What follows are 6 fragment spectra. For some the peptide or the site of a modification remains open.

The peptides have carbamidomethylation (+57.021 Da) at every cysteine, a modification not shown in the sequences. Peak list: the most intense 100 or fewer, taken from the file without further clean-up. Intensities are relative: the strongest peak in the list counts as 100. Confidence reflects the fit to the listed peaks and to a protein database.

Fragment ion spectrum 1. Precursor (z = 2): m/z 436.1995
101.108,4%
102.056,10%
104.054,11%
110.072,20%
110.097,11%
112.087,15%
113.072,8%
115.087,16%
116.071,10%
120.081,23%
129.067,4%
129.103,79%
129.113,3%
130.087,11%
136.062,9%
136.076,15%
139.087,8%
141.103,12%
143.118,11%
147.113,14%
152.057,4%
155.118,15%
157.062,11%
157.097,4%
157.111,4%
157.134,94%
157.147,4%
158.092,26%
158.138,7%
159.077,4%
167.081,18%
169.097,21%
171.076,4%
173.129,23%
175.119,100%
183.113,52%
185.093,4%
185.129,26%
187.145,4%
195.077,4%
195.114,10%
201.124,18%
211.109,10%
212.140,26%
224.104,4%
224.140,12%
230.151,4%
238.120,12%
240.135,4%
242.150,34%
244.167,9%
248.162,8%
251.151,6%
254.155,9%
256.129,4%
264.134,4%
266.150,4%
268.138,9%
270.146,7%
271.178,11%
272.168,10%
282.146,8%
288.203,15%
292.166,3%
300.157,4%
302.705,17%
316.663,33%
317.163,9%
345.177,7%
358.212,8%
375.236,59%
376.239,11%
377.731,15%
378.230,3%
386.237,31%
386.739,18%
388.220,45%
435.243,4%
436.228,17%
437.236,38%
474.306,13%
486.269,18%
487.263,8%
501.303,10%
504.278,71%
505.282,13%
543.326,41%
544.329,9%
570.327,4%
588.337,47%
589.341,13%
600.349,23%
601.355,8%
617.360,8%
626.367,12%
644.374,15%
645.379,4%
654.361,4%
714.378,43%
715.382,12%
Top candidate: SS(+79.97)LESLR
Reliability: 0.70
Lower-ranked matches: S(+79.97)SLESLR, 0.30
These differ only in where the modification sits.
Peak assignments for the leading candidate:
175.119 y1
288.203 y2
375.236 y3
504.278 y4
617.360 y5
157.111 y1-H2O
158.092 y1-NH3
271.178 y2-NH3
358.212 y3-NH3
486.269 y4-H2O
157.062 b2-H3PO4
270.146 b3-H3PO4
102.056 imm(E)
112.087 imm(R-NH3)
129.113 imm(R)
376.239 y3 iso1
505.282 y4 iso1

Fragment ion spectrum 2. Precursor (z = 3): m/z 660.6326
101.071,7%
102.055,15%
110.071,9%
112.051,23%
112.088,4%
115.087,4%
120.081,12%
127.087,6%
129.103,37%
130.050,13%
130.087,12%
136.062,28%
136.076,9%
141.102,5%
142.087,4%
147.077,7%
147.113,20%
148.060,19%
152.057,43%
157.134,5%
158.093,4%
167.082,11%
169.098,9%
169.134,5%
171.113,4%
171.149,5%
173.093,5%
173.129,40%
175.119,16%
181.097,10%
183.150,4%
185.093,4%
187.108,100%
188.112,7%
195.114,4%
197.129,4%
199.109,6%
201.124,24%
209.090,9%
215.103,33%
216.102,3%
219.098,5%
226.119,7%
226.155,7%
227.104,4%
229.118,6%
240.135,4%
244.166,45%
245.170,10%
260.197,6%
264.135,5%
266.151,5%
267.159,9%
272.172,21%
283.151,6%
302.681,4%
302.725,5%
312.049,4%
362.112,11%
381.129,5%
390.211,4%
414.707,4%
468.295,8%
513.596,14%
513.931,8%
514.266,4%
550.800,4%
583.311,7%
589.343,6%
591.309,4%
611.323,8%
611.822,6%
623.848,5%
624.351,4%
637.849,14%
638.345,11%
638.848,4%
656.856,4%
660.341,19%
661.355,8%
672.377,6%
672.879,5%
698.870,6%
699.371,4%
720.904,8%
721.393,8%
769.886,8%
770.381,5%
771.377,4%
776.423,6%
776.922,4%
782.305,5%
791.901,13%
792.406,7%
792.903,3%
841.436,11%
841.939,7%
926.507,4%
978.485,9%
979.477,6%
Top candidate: not identified

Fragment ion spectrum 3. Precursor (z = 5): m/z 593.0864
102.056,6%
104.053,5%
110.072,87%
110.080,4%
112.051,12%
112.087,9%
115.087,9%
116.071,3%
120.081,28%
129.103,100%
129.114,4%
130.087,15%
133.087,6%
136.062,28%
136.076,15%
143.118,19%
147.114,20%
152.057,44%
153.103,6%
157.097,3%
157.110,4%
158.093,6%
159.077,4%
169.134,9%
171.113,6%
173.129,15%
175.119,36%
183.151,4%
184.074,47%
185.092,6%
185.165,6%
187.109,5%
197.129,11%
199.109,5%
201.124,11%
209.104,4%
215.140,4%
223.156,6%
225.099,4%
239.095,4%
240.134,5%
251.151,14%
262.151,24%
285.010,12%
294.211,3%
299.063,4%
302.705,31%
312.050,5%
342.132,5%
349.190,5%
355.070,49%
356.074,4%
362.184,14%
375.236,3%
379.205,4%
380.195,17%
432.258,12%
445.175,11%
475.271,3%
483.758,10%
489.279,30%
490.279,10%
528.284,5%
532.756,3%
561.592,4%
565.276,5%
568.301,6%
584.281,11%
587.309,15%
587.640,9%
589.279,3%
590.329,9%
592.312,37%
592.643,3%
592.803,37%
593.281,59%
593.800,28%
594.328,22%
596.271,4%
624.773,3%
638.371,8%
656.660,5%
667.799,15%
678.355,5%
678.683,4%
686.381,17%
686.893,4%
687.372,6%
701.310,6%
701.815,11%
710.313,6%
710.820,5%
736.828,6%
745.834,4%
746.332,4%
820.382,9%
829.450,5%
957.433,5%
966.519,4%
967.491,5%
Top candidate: ELHIETDHPMTDAPPVLHS(+79.97)GLTGGISR picked at isotope +1
Reliability: 0.98
Mods: phosphorylation on S19 | Residues the ladder does not order: E1-H3, I4-T6, D7-D12, P14-L17, H18-L21
Peak assignments:
175.119 y1
262.151 y2
375.236 y3
432.258 y4
489.279 y5
590.329 y6
532.756 y10++
380.195 b3
362.184 b6++
710.313 b12++
745.834 b13++
157.110 y1-H2O
158.093 y1-NH3
686.381 y7-NH3
829.450 y9-H3PO4
966.519 y10-H3PO4
483.758 y10-H3PO4++
638.371 y13-H3PO4++
678.355 y13-H2O++
686.893 y14-H3PO4++
475.271 b4-H2O
820.382 b7-H2O
957.433 b8-H2O
701.310 b12-H2O++
736.828 b13-H2O++
102.056 a1
215.140 a2
445.175 int PMTD
104.053 imm(M)
110.072 imm(H)
112.087 imm(R-NH3)
129.114 imm(R)
490.279 y5 iso1
701.815 b12-H2O++ iso1
710.820 b12++ iso1
746.332 b13++ iso1

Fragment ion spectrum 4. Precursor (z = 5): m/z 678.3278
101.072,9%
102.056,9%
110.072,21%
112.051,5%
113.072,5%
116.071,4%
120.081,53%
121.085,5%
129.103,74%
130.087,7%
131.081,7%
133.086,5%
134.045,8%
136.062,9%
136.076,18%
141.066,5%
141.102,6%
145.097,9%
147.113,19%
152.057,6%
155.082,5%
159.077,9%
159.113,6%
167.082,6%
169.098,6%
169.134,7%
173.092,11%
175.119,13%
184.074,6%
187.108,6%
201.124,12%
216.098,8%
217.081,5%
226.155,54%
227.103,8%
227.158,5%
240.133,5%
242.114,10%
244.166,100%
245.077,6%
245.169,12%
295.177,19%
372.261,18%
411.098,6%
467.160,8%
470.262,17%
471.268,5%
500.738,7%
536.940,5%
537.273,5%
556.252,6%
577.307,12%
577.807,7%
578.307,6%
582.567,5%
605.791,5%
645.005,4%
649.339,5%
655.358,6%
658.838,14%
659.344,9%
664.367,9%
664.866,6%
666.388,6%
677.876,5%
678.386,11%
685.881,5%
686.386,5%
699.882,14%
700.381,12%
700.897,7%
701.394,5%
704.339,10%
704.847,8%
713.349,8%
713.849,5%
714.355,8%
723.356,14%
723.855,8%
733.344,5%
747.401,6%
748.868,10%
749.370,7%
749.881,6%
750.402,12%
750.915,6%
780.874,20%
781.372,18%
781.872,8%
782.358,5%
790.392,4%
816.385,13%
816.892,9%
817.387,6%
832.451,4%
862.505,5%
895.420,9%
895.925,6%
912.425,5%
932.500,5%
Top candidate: none found

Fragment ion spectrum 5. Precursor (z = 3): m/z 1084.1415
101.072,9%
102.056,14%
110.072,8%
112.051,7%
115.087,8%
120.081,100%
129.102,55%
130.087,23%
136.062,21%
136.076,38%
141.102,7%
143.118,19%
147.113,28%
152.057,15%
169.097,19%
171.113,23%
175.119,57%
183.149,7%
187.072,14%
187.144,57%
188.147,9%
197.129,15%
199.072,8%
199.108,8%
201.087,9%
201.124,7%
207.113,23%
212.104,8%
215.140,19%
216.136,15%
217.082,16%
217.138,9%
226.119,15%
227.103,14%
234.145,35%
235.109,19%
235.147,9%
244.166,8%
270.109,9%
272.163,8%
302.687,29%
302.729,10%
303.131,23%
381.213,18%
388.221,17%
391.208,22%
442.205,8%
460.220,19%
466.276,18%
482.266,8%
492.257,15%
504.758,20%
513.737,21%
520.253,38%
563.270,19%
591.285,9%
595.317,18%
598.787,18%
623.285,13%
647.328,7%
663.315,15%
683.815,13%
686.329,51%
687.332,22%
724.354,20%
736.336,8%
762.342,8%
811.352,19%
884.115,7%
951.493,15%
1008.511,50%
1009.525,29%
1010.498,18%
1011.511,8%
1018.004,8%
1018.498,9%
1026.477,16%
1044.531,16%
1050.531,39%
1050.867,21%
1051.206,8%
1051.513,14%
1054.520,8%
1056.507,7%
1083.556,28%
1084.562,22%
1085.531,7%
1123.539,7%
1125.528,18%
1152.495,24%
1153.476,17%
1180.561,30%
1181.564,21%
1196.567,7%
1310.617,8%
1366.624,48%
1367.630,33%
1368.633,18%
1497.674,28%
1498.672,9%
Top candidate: unassigned

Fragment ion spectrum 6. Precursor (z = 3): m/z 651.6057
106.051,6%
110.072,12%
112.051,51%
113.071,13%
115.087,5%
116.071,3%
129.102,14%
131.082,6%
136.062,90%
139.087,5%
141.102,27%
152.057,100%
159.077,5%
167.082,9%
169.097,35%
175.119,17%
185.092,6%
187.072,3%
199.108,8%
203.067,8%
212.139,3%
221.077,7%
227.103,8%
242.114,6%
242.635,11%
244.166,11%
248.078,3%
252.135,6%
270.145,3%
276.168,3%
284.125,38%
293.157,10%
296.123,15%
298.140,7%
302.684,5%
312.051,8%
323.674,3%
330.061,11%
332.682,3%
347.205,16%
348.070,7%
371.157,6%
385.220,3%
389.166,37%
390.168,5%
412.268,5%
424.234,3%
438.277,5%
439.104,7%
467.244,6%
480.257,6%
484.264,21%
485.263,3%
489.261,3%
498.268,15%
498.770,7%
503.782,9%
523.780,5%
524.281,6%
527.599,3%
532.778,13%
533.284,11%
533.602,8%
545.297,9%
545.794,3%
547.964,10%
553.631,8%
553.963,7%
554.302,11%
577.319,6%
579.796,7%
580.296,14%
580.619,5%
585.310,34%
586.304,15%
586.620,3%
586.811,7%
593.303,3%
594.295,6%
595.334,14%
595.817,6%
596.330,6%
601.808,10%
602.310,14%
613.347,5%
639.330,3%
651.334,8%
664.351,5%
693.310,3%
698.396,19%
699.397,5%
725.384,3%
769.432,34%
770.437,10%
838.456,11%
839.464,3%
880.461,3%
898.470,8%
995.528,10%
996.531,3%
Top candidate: AST(+79.97)RS(+79.97)KS(+79.97)PEALTHATR
Reliability: 0.75
Lower-ranked matches: AS(+79.97)TRS(+79.97)KS(+79.97)PEALTHATR, 0.20
These differ only in where the modification sits.
Peak assignments for the leading candidate:
175.119 y1
276.168 y2
347.205 y3
484.264 y4
242.635 y4++
585.310 y5
293.157 y5++
698.396 y6
769.432 y7
385.220 y7++
898.470 y8
995.528 y9
498.268 y9++
159.077 b2
880.461 y8-H2O
489.261 y9-H2O++
532.778 y10-H3PO4++
242.114 b3-H3PO4
693.310 b6-H3PO4
131.082 a2
298.140 int PEA
110.072 imm(H)
485.263 y4 iso1
498.770 y9++ iso1
533.284 y10-H3PO4++ iso1
586.304 y5 iso1
699.397 y6 iso1
770.437 y7 iso1
996.531 y9 iso1

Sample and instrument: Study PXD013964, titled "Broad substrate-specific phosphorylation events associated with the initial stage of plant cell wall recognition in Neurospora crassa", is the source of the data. The specimen is from Neurospora crassa. Mass spectrometer used: Q Exactive.